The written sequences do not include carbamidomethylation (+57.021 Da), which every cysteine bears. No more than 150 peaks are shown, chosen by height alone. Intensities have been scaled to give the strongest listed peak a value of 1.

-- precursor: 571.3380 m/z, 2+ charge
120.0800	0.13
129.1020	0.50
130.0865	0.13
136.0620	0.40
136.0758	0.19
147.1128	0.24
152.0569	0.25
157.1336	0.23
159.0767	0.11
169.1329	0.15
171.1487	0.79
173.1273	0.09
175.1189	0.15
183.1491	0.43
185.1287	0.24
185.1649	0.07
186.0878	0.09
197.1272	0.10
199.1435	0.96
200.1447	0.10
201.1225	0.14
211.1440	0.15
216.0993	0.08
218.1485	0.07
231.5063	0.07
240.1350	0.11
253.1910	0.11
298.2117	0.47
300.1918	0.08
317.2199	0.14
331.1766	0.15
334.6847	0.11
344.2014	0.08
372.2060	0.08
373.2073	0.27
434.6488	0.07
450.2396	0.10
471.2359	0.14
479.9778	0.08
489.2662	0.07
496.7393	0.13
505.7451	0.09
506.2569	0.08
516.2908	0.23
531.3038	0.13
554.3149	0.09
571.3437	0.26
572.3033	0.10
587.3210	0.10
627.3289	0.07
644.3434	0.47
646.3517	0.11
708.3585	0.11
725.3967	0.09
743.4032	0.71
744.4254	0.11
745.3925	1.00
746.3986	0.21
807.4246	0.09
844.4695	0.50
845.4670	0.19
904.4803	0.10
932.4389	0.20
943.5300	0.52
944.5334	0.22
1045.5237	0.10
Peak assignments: {"175.1189": "y1", "516.2908": "y6", "587.3210": "y7", "644.3434": "y8", "745.3925": "y9", "373.2073": "y9++", "844.4695": "y10", "943.5300": "y11", "199.1435": "b2", "298.2117": "b3", "627.3289": "y8-NH3", "171.1487": "a2", "159.0767": "int TG", "173.1273": "int VT-CO", "186.0878": "int GAG", "201.1225": "int VT", "300.1918": "int VVT", "200.1447": "b2 isotope", "746.3986": "y9 isotope", "845.4670": "y10 isotope", "944.5334": "y11 isotope"}
Best match: VVVVTGAGGGIGR
Confidence in the match: 99%
Competing matches: none close
Modified residues: none; Precursor mass error: -0.1 ppm; Species: Cupriavidus metallidurans; Measured neutral mass: 1140.661 Da; Stretches of unproven order: G8-G12

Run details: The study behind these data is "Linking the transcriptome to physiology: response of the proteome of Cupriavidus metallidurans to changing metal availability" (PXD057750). The sample material stems from Cupriavidus metallidurans CH34. The sample: medium: Tris-buffered mineral salt medium with sodium gluconate. Digested with trypsin. Fragmentation by HCD; spectra measured on Orbitrap Exploris 480.